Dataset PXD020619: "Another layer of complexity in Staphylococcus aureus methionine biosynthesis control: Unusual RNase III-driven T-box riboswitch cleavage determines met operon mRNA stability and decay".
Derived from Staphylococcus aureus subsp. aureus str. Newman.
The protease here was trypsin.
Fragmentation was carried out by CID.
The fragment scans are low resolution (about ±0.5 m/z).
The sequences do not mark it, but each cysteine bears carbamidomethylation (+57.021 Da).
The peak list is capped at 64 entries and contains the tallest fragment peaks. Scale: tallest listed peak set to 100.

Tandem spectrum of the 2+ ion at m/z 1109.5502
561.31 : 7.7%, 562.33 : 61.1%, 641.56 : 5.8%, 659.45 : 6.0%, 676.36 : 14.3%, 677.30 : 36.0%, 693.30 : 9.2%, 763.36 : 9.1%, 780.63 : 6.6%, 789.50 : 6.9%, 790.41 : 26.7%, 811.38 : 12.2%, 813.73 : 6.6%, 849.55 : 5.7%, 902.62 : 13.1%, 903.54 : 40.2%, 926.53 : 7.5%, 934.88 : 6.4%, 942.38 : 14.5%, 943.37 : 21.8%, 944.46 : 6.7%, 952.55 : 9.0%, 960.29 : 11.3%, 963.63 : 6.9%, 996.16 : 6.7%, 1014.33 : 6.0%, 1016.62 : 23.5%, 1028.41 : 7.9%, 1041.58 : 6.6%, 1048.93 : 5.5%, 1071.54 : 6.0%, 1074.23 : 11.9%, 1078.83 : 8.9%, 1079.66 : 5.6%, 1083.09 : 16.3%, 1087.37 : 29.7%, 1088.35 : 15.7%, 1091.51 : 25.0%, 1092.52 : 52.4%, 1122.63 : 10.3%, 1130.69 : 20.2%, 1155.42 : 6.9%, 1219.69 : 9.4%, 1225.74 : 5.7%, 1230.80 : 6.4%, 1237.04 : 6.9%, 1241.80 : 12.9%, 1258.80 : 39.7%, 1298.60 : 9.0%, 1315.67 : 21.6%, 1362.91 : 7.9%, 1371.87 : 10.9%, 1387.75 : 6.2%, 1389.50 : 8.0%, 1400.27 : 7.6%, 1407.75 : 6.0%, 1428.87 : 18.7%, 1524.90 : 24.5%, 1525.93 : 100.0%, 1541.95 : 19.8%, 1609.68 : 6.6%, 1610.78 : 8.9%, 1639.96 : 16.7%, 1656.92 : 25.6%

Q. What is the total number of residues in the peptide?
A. 19 residues.

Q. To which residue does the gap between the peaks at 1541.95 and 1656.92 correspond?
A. Subtraction gives 114.97, which matches the residue mass of aspartate (D) (115.03).

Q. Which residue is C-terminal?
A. Lysine (K).

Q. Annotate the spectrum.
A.
m/z 1525.93: y13
m/z 562.33: y4
m/z 903.54: y7
m/z 1258.80: y10
m/z 677.30: y5
m/z 790.41: b7 or y6
m/z 1656.92: b15
m/z 1016.62: y8
m/z 943.37: b9-17
m/z 1315.67: b12
m/z 1130.69: y9
m/z 1541.95: b14
m/z 1428.87: y12
m/z 1639.96: y14
m/z 942.38: b9-18
m/z 676.36: b6-17
m/z 1241.80: y10-17
m/z 1371.87: y11
m/z 693.30: b6
m/z 1298.60: b12-17
m/z 561.31: b5-18
m/z 944.46: b9-17 isotope
m/z 1071.54: b10-17
m/z 659.45: y5-18

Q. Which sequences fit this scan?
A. DAYDNNPGLQNLLLDPYFK[Label:13C(6)15N(2)] (0.99)

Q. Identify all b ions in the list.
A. b6, b12, b14 and b15.

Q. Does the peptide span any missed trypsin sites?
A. Missed sites: 0.

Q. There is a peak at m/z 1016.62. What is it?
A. That's y8 at m/z 1016.62, in other words the last 8 residues (LLLDPYFK), charge 1+.